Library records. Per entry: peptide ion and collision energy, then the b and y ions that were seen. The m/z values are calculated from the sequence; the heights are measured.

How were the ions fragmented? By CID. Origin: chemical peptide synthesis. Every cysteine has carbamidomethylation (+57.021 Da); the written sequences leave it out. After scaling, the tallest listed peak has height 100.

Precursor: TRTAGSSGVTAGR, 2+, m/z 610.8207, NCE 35
175.1190 : 4 (y1)
232.1404 : 4 (y2)
258.1561 : 14 (b2)
280.6612 : 3 (y6++)
287.6508 : 1 (b6++)
303.1775 : 10 (y3)
324.1772 : 5 (y7++)
331.1668 : 4 (b7++)
359.2037 : 7 (b3)
404.2252 : 13 (y4)
409.2118 : 5 (b9++)
430.2408 : 4 (b4)
459.7356 : 26 (b10++)
482.2463 : 3 (y11++)
487.2623 : 4 (b5)
495.2542 : 16 (b11++)
503.2936 : 8 (y5)
523.7649 : 6 (b12++)
560.3151 : 63 (y6)
574.2944 : 12 (b6)
647.3471 : 22 (y7)
661.3264 : 3 (b7)
718.3478 : 20 (b8)
734.3792 : 14 (y8)
791.4006 : 76 (y9)
817.4163 : 48 (b9)
862.4377 : 46 (y10)
918.4639 : 18 (b10)
963.4854 : 100 (y11)
989.5010 : 15 (b11)
1046.5225 : 28 (b12)

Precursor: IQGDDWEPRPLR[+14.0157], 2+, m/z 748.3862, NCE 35
242.1499 : 2 (b2)
299.1714 : 2 (b3)
302.2187 : 2 (y2)
391.2376 : 3 (y6++)
399.2714 : 13 (y3)
414.1983 : 2 (b4)
484.2773 : 100 (y7++)
529.2253 : 5 (b5)
541.7907 : 68 (y8++)
549.2542 : 19 (b9++)
555.3726 : 2 (y4)
597.7805 : 3 (b10++)
599.3042 : 3 (y9++)
627.8149 : 9 (y10++)
652.4253 : 71 (y5)
654.3226 : 3 (b11++)
691.8442 : 4 (y11++)
781.4679 : 4 (y6)
844.3472 : 12 (b7)
967.5472 : 9 (y7)
1082.5741 : 2 (y8)
1097.5011 : 7 (b9)
1194.5538 : 2 (b10)
1307.6378 : 14 (b11)

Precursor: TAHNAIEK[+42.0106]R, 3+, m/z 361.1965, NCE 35
173.0921 : 1 (b2)
175.1190 : 1 (y1)
237.6372 : 5 (y3++)
248.1192 : 7 (b5++)
294.1792 : 7 (y4++)
304.6612 : 39 (b6++)
329.6978 : 1 (y5++)
345.2245 : 13 (y2)
369.1825 : 2 (b7++)
424.1939 : 1 (b4)
454.2352 : 1 (b8++)
455.2487 : 4 (y7++)
474.2671 : 100 (y3)
490.7672 : 4 (y8++)
495.2310 : 18 (b5)
587.3511 : 4 (y4)
608.3151 : 5 (b6)

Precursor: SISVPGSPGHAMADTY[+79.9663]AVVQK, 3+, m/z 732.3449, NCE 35
387.2238 : 2 (b4)
784.3524 : 2 (y14++)
856.3791 : 2 (y16++)
904.9055 : 100 (y17++)
954.4397 : 2 (y18++)
997.9557 : 15 (y19++)

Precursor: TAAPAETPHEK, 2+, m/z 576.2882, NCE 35
173.0921 : 3 (b2)
244.1292 : 9 (b3)
454.7273 : 100 (y8++)
490.2458 : 66 (y9++)
510.2671 : 7 (y4)
525.7643 : 1 (y10++)
541.2617 : 3 (b6)
611.3148 : 5 (y5)
642.3093 : 2 (b7)
740.3574 : 4 (y6)
811.3945 : 3 (y7)
876.4210 : 1 (b9)
908.4472 : 35 (y8)
979.4843 : 4 (y9)

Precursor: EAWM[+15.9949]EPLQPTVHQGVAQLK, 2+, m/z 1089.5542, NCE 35
387.1663 : 1 (b3)
388.2554 : 4 (y3)
459.2926 : 8 (y4)
534.2017 : 3 (b4)
615.3824 : 9 (y6)
663.2443 : 8 (b5)
743.4410 : 7 (y7)
758.4357 : 23 (y14++)
822.9570 : 3 (y15++)
860.4116 : 1 (b15++)
873.3811 : 9 (b7)
880.4999 : 30 (y8)
895.9302 : 1 (b16++)
959.9595 : 8 (b17++)
979.5684 : 5 (y9)
1001.4397 : 30 (b8)
1177.6688 : 100 (y11)
1199.5402 : 1 (b10)
1298.6085 : 3 (b11)
1305.7274 : 9 (y12)
1418.8114 : 5 (y13)
1435.6675 : 5 (b12)
1515.8641 : 30 (y14)
1563.7261 : 3 (b13)
1644.9067 : 4 (y15)
1719.8159 : 3 (b15)
1791.9421 : 4 (y16)

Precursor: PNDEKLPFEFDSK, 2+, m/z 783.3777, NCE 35
234.1448 : 4 (y2)
327.1299 : 10 (b3)
349.1718 : 2 (y3)
456.1725 : 14 (b4)
496.2402 : 12 (y4)
555.7951 : 1 (y9++)
584.2675 : 17 (b5)
620.3164 : 3 (y10++)
625.2828 : 6 (y5)
666.8090 : 6 (b11++)
677.8299 : 8 (y11++)
697.3515 : 40 (b6)
710.3250 : 3 (b12++)
734.8514 : 8 (y12++)
772.3512 : 5 (y6)
869.4039 : 100 (y7)
941.4727 : 4 (b8)
982.4880 : 35 (y8)
1070.5153 : 11 (b9)
1110.5830 : 15 (y9)
1217.5837 : 6 (b10)
1239.6256 : 13 (y10)
1332.6107 : 25 (b11)
1354.6525 : 6 (y11)
1419.6427 : 3 (b12)

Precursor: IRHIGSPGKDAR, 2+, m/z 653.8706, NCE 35
246.1561 : 47 (y2)
270.1924 : 2 (b2)
361.1830 : 3 (y3)
407.2514 : 1 (b3)
519.2780 : 2 (y10++)
520.3354 : 2 (b4)
566.8147 : 2 (b11++)
577.3569 : 1 (b5)
597.3286 : 3 (y11++)
643.3522 : 3 (y6)
664.3889 : 2 (b6)
730.3842 : 1 (y7)
761.4417 : 2 (b7)
787.4057 : 6 (y8)
900.4897 : 1 (y9)
946.5581 : 3 (b9)
1037.5487 : 17 (y10)
1061.5851 : 100 (b10)
1132.6222 : 2 (b11)

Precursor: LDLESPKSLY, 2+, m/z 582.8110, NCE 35
182.0812 : 27 (y1)
229.1183 : 22 (b2)
295.1652 : 5 (y2)
342.2024 : 23 (b3)
382.1973 : 2 (y3)
412.2134 : 1 (y7++)
435.7320 : 2 (b8++)
468.7555 : 32 (y8++)
471.2449 : 25 (b4)
492.2740 : 12 (b9++)
510.2922 : 2 (y4)
526.2689 : 4 (y9++)
558.2770 : 17 (b5)
607.3450 : 28 (y5)
694.3770 : 53 (y6)
783.4247 : 3 (b7)
823.4196 : 50 (y7)
870.4567 : 9 (b8)
936.5037 : 21 (y8)
983.5408 : 100 (b9)

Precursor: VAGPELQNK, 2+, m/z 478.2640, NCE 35
147.1128 : 2 (y1)
171.1128 : 17 (b2)
228.1343 : 6 (b3)
261.1557 : 6 (y2)
364.7005 : 17 (y6++)
389.2143 : 6 (y3)
393.2112 : 100 (y7++)
428.7298 : 21 (y8++)
454.2296 : 4 (b5)
502.2984 : 7 (y4)
567.3137 : 6 (b6)
631.3409 : 3 (y5)
695.3723 : 6 (b7)
728.3937 : 15 (y6)
785.4152 : 73 (y7)
809.4152 : 4 (b8)
856.4523 : 8 (y8)

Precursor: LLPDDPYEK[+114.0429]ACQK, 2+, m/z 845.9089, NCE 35
435.2020 : 2 (y3)
506.2391 : 2 (y4)
554.2820 : 2 (b5)
569.2715 : 4 (y8++)
626.7850 : 3 (y9++)
732.8248 : 100 (y11++)
748.3770 : 3 (y5)
789.3669 : 4 (y12++)
814.3981 : 2 (b7)
877.4196 : 1 (y6)
943.4407 : 1 (b8)
1137.5358 : 11 (y8)
1185.5786 : 1 (b9)
1252.5626 : 2 (y9)
1464.6423 : 3 (y11)

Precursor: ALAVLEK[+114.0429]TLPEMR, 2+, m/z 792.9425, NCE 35
256.1656 : 3 (b3)
306.1594 : 12 (y2)
355.2340 : 4 (b4)
435.2020 : 2 (y3)
468.3181 : 3 (b5)
532.2548 : 100 (y4)
559.2872 : 1 (y8++)
597.3607 : 5 (b6)
615.8292 : 5 (y9++)
645.3389 : 18 (y5)
665.3634 : 4 (y10++)
700.8820 : 6 (y11++)
746.3865 : 17 (y6)
757.4240 : 2 (y12++)
839.4985 : 9 (b7)
940.5462 : 7 (b8)
988.5244 : 8 (y7)
1053.6302 : 50 (b9)
1117.5670 : 11 (y8)
1230.6511 : 10 (y9)
1279.7256 : 3 (b11)
1410.7661 : 6 (b12)

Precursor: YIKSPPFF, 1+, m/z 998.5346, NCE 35
313.1547 : 2 (y2)
405.2496 : 1 (b3)
410.2074 : 7 (y3)
492.2816 : 4 (b4)
507.2602 : 100 (y4)
589.3344 : 2 (b5)
594.2922 : 26 (y5)
686.3872 : 2 (b6)
722.3872 : 12 (y6)
833.4556 : 7 (b7)